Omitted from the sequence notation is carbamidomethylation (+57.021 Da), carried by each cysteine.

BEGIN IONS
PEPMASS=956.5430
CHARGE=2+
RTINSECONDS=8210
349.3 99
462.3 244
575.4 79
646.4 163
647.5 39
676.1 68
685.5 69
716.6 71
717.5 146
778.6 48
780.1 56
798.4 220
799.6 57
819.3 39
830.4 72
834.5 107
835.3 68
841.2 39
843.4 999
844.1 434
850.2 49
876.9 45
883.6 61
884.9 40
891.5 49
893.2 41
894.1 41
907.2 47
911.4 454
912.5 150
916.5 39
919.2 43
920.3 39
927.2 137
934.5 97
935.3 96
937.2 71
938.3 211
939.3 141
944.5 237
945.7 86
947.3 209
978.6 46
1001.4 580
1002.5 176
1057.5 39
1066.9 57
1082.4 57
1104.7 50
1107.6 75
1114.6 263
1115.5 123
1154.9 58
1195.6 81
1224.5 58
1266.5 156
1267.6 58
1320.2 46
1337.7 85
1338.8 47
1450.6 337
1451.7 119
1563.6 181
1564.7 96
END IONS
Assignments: y3 +SDK at 349.3 | y4 +L at 462.3 | y5 +I at 575.4 | y6 +A at 646.4 | y7 +A at 717.5 | y8 +I at 830.4 | y9 +N at 944.5 | y10 +G at 1001.4 | y11 +I at 1114.6 | y16++ at 843.4 | b6 at 685.5 | b7 +L at 798.4 | b8 +I at 911.4 | b10 +GN at 1082.4 | b11 +I at 1195.6 | b12 +A at 1266.5 | b13 +A at 1337.7 | b14 +I at 1450.6 | y16-H2O++ at 834.5 | p-H2O++ at 947.3 | y6 iso1 at 647.5 | b8 iso1 at 912.5 | y9 iso1 at 945.7 | y10 iso1 at 1002.5 | y11 iso1 at 1115.5 | b12 iso1 at 1267.6 | b13 iso1 at 1338.8 | b14 iso1 at 1451.7
Candidate peptides:
1. IIPMETLIGNIAAILSDK [confident]
Mods: none
Precursor mass error: -1.9 ppm
Matched intensity: 66%
Bonds covered: 11 of 17
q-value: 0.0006
Species: Saccharomyces cerevisiae

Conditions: Origin (species): Saccharomyces cerevisiae. The study seeks yeast proteins whose older copies are preferentially retained by mother cells at division, which may contribute to replicative aging. Virgin G1 cells were grown through one synchronized cycle while newly synthesized proteins were labelled with stable-isotope amino acids; mother and daughter cells were then separated and their proteomes analysed in three datasets, each fractionated. Recorded for this sample: run type: fraction series; material: mother cells; time: one synchronized cell cycle from virgin G1 cells; fraction: 4. The protein sample was treated with trypsin for digestion. Note that the instrument was LTQ Orbitrap. MS2 resolution: low (0.5 m/z tolerance).